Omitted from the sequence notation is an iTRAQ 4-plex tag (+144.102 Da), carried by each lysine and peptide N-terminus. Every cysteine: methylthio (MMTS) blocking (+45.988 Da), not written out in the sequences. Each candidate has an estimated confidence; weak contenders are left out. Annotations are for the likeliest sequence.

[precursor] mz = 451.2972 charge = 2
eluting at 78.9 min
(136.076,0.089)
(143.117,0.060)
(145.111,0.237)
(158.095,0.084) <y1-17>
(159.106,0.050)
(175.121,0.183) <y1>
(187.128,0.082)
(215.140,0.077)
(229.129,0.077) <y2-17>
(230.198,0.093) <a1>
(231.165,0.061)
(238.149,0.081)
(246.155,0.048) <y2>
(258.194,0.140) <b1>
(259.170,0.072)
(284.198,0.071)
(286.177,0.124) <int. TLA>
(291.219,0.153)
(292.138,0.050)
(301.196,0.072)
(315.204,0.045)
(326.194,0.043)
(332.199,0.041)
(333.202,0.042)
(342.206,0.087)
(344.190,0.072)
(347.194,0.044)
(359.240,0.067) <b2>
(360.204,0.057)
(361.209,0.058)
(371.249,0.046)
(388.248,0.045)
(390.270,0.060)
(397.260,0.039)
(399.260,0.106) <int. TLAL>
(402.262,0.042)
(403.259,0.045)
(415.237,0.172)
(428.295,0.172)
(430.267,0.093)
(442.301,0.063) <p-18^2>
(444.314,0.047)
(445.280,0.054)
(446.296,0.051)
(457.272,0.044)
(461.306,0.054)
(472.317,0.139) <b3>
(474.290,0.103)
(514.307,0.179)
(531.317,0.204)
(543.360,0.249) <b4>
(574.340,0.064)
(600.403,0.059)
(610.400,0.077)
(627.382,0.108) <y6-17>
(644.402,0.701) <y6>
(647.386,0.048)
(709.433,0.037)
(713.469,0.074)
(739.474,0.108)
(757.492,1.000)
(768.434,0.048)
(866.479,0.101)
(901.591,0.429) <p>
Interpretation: ITLALAR, 0.99
PTMs: only the fixed ones | Bond coverage: 6 of 6 | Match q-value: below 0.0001 | From protein: GDP-mannose 4,6-dehydratase (gmd, A0A2W1KM14) | Species: Acidithiobacillus ferrooxidans | Observed mass: 900.580 Da

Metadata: Sample source (organism): Acidithiobacillus ferrooxidans ATCC 53993. Conditions of this sample: strain: ATCC 53993; material: cells; itraq mix: control (114), adapted to 100 mM CdSO4 (115), 60 min shock in 75 mM CdSO4 (116). Digested with trypsin. Spectra were acquired on TripleTOF 5600.